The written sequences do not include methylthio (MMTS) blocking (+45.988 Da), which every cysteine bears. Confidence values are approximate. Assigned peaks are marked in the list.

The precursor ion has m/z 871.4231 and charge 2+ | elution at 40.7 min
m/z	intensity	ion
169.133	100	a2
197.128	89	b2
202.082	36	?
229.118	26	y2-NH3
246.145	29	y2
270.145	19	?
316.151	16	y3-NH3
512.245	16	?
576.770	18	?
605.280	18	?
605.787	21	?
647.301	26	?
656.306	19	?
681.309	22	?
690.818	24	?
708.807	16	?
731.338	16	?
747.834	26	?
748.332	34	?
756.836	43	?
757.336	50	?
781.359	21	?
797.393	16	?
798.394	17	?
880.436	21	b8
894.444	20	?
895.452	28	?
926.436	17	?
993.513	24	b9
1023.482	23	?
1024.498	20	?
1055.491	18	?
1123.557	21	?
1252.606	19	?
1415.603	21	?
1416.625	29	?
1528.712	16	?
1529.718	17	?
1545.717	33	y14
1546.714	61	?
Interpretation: VPPGTQHYIEEGTSNL
P(correct): 90%
Close rivals: none close
Modified residues: none; Monoisotopic mass: 1740.8319 Da; Mass error: -0.1 ppm; Explained intensity: 31%; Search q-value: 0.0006; Protein match: Pollen-specific leucine-rich repeat extensin-like protein 2 (LOC103505110, A0A3Q0IJE5); Position in protein: 181-196; Taxon: Diaphorina citri; Observed mass: 1740.832 Da; Order not fixed by the main ion series: V1-P2, P3-Y8, E10-S14, N15-L16

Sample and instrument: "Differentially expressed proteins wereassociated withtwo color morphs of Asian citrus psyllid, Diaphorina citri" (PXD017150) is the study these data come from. This one is from Diaphorina citri. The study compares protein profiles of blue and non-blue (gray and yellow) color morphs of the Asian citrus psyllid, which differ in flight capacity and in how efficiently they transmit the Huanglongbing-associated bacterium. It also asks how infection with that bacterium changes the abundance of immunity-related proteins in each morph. Peptides were generated by digestion with trypsin. These spectra were measured on Q Exactive.